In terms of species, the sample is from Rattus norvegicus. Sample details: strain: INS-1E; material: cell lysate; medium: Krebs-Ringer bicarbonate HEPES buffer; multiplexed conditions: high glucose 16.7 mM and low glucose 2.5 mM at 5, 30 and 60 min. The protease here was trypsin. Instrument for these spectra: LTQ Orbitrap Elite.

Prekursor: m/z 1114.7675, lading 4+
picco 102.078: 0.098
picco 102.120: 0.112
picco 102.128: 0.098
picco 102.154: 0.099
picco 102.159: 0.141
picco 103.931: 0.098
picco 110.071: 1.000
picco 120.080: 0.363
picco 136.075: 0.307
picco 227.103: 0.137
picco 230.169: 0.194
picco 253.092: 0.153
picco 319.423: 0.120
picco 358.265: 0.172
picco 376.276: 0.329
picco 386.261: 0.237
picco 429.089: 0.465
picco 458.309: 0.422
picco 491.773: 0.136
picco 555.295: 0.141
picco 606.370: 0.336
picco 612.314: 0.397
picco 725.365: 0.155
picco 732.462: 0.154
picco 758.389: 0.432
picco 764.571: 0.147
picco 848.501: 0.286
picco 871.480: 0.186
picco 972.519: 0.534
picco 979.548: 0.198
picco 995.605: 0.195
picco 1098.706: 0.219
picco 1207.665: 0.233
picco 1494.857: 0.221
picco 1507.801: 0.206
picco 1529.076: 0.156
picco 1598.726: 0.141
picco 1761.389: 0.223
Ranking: {"(tmt)-NEGIDLTHNPEFTTC(cam)EFYMAYADYHDLMEITEK(tmt)": 0.90}
Modified residues: a TMT 6/10/11-plex tag on the N-terminus, carbamidomethylation on C15 and a TMT 6/10/11-plex tag on K33
Elemental formula: C192[13C]8H293N43[15N]2O64S3
Precursor mass error: -0.4 ppm
Explained intensity: 60%
Backbone bonds with an ion: 11 of 32
Labelled peaks:
ion	m/z
y1	376.276
y3	606.370
y5	848.501
y6	979.548
y8	1207.665
b5	758.389
b6	871.480
b7	972.519
b8²⁺	555.295
b9²⁺	612.314
b11²⁺	725.365
y1-H2O	358.265
internal PE	227.103
internal HD	253.092
Imm-H	110.071
Imm-F	120.080
Imm-Y	136.075
intact tag	230.169